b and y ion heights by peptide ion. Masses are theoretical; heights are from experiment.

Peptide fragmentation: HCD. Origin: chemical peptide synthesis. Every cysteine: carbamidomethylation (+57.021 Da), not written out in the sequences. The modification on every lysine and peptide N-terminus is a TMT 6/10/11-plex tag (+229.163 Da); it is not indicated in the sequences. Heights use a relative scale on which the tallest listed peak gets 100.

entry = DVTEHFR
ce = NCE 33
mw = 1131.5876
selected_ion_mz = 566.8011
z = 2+
mz|intensity|Annotation
175.119|100|y1
322.187|17|y2
345.197|52|b1
406.211|79|b5++
444.266|17|b2
459.246|75|y3
479.745|22|b6++
545.313|29|b3
588.289|6|y4
674.356|93|b4
689.337|14|y5
788.405|36|y6
811.415|37|b5
958.483|14|b6

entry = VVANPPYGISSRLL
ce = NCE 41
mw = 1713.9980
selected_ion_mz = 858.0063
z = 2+
mz|intensity|Annotation
329.239|100|b1
401.287|4|y3
428.307|63|b2
488.319|5|y4
499.344|49|b3
551.816|4|y10++
575.351|6|y5
613.387|64|b4
688.435|2|y6
710.440|5|b5
745.457|7|y7
908.520|7|y8
970.556|3|b7
1005.573|13|y9
1027.577|4|b8
1102.625|40|y10
1216.668|7|y11
1287.706|9|y12
1386.774|9|y13

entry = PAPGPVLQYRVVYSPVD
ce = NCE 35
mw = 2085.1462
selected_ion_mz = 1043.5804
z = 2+
mz|intensity|Annotation
327.223|4|b1
330.166|19|y3
398.260|100|b2
417.198|5|y4
552.334|10|b4
654.885|11|b10++
748.456|16|b6
753.953|10|b12++
835.485|9|b13++
861.540|7|b7
879.001|13|b14++
989.598|10|b8
1097.563|4|y9
1152.661|4|b9
1338.705|6|y11
1534.826|6|y13
1591.848|4|y14
1688.901|31|y15
1759.938|4|y16